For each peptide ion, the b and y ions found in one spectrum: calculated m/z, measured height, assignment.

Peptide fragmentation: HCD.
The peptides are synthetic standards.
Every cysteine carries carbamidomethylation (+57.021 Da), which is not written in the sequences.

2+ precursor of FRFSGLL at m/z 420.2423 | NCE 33
132.102 ... 72 y1
245.186 ... 3 y2
304.177 ... 8 b2
451.245 ... 2 b3
538.277 ... 4 b4
595.299 ... 100 b5
692.409 ... 2 y6
708.383 ... 61 b6

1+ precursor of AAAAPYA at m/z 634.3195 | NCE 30
214.119 ... 13 b3
253.118 ... 4 y2
285.156 ... 9 b4
350.171 ... 100 y3
382.208 ... 5 b5
421.208 ... 13 y4
492.245 ... 2 y5
545.272 ... 5 b6

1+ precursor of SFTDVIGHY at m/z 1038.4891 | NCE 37
182.081 ... 3 y1
235.108 ... 100 b2
319.140 ... 90 y2
336.155 ... 22 b3
376.162 ... 56 y3
451.182 ... 64 b4
489.246 ... 17 y4
550.251 ... 13 b5
588.314 ... 4 y5
703.341 ... 1 y6

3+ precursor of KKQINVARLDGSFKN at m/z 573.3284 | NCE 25
129.102 ... 100 b2²⁺
133.061 ... 39 y1
257.197 ... 14 b2
261.156 ... 11 y2
469.798 ... 3 b8²⁺
552.278 ... 8 y5
583.854 ... 19 b10²⁺
610.823 ... 6 y11²⁺
655.881 ... 17 b12²⁺
667.365 ... 8 y12²⁺
729.415 ... 92 b13²⁺
731.394 ... 39 y13²⁺
793.462 ... 44 b14²⁺
795.442 ... 31 y14²⁺

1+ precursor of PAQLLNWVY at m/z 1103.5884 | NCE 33
169.097 ... 5 b2
297.156 ... 100 b3
410.240 ... 73 b4
523.324 ... 31 b5
637.367 ... 32 b6
823.446 ... 28 b7
922.515 ... 4 b8

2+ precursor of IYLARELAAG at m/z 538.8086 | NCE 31
147.076 ... 32 y2
218.114 ... 7 y3
277.155 ... 40 b2
373.713 ... 3 b6²⁺
390.239 ... 3 b3
430.255 ... 4 b7²⁺
465.774 ... 2 b8²⁺
501.293 ... 2 b9²⁺
616.341 ... 7 y6
617.377 ... 3 b5
687.378 ... 32 y7
746.420 ... 12 b6
800.462 ... 100 y8
859.504 ... 19 b7
930.541 ... 43 b8
963.526 ... 19 y9
1001.578 ... 1 b9

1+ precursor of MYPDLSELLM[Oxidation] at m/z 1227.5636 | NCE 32
166.053 ... 75 y1
279.137 ... 100 y2
295.111 ... 37 b2
392.164 ... 3 b3
392.221 ... 25 y3
507.191 ... 14 b4
521.264 ... 8 y4
608.296 ... 7 y5
620.275 ... 27 b5
707.307 ... 9 b6
721.380 ... 4 y6
836.349 ... 19 b7
933.460 ... 35 y8
949.434 ... 17 b8
1062.518 ... 4 b9

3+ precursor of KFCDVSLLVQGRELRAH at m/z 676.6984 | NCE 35
156.077 ... 27 y1
227.114 ... 8 y2
276.171 ... 16 b2
383.215 ... 3 y3
419.736 ... 3 y7²⁺
436.201 ... 4 b3
483.765 ... 3 y8²⁺
496.299 ... 16 y4
533.299 ... 5 y9²⁺
551.228 ... 8 b4
589.841 ... 8 y10²⁺
625.342 ... 11 y5
646.383 ... 11 y11²⁺
650.297 ... 3 b5
689.899 ... 41 y12²⁺
737.329 ... 3 b6
739.434 ... 58 y13²⁺
796.947 ... 38 y14²⁺
823.440 ... 3 b14²⁺
838.464 ... 3 y7
850.413 ... 4 b7
876.962 ... 100 y15²⁺
950.497 ... 84 y16²⁺
963.497 ... 1 b8
966.523 ... 1 y8

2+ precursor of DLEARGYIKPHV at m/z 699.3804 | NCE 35
118.086 ... 1 y1
229.118 ... 10 b2
255.145 ... 53 y2
352.198 ... 82 y3
358.161 ... 7 b3
429.198 ... 3 b4
480.293 ... 7 y4
520.804 ... 11 y9²⁺
572.311 ... 23 b10²⁺
585.299 ... 10 b5
640.841 ... 61 b11²⁺
641.867 ... 11 y11²⁺
756.440 ... 1 y6
805.384 ... 13 b7
813.462 ... 3 y7
918.468 ... 22 b8
1040.600 ... 2 y9
1046.563 ... 100 b9

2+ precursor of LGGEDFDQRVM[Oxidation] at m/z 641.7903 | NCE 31
166.053 ... 30 y1
171.113 ... 53 b2
228.134 ... 44 b3
265.122 ... 23 y2
357.177 ... 35 b4
406.192 ... 5 y6²⁺
421.223 ... 39 y3
472.204 ... 22 b5
509.733 ... 7 b9²⁺
549.281 ... 83 y4
556.737 ... 8 y9²⁺
559.267 ... 4 b10²⁺
585.248 ... 14 y10²⁺
619.272 ... 9 b6
664.308 ... 100 y5
734.299 ... 8 b7
811.377 ... 75 y6
926.404 ... 98 y7
1018.459 ... 9 b9
1055.446 ... 16 y8
1112.468 ... 29 y9
1117.527 ... 9 b10
1169.489 ... 74 y10

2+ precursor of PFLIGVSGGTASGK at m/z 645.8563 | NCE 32
147.113 ... 9 y1
204.134 ... 5 y2
245.128 ... 100 b2
291.166 ... 10 y3
358.213 ... 79 b3
362.203 ... 6 y4
463.251 ... 4 y5
471.297 ... 9 b4
520.273 ... 6 y6
528.318 ... 6 b5
577.294 ... 14 y7
627.386 ... 2 b6
664.326 ... 42 y8
763.394 ... 14 y9
771.440 ... 1 b8
820.416 ... 80 y10
933.500 ... 47 y11
1046.584 ... 28 y12
1193.652 ... 8 y13

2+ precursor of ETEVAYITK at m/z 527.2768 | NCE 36
147.113 ... 25 y1
231.098 ... 15 b2
248.160 ... 100 y2
360.140 ... 4 b3
361.245 ... 48 y3
524.308 ... 39 y4
595.345 ... 80 y5
694.413 ... 33 y6
823.456 ... 15 y7
924.504 ... 2 y8

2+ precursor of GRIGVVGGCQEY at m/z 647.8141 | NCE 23
182.081 ... 25 y1
214.130 ... 7 b2
311.124 ... 9 y2
327.214 ... 4 b3
384.235 ... 2 b4
428.727 ... 3 b9²⁺
439.182 ... 7 y3
483.304 ... 32 b5
492.756 ... 18 b10²⁺
557.277 ... 100 b11²⁺
582.372 ... 57 b6
599.213 ... 5 y4
639.394 ... 10 b7
656.234 ... 3 y5
696.415 ... 11 b8
713.256 ... 20 y6
812.324 ... 21 y7
856.446 ... 25 b9
911.393 ... 2 y8
968.414 ... 2 y9
984.504 ... 37 b10
1081.498 ... 7 y10
1113.547 ... 22 b11

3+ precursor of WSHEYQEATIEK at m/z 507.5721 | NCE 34
147.113 ... 53 y1
245.647 ... 5 y4²⁺
276.155 ... 91 y2
352.145 ... 22 b5²⁺
389.239 ... 50 y3
411.178 ... 20 b3
416.175 ... 8 b6²⁺
480.696 ... 5 b7²⁺
490.287 ... 87 y4
540.220 ... 35 b4
561.324 ... 100 y5
566.738 ... 2 b9²⁺
624.299 ... 6 y10²⁺
667.815 ... 9 y11²⁺
690.367 ... 79 y6
703.283 ... 45 b5
818.425 ... 12 y7
831.342 ... 19 b6
960.385 ... 8 b7
981.489 ... 9 y8
1031.422 ... 2 b8
1110.531 ... 10 y9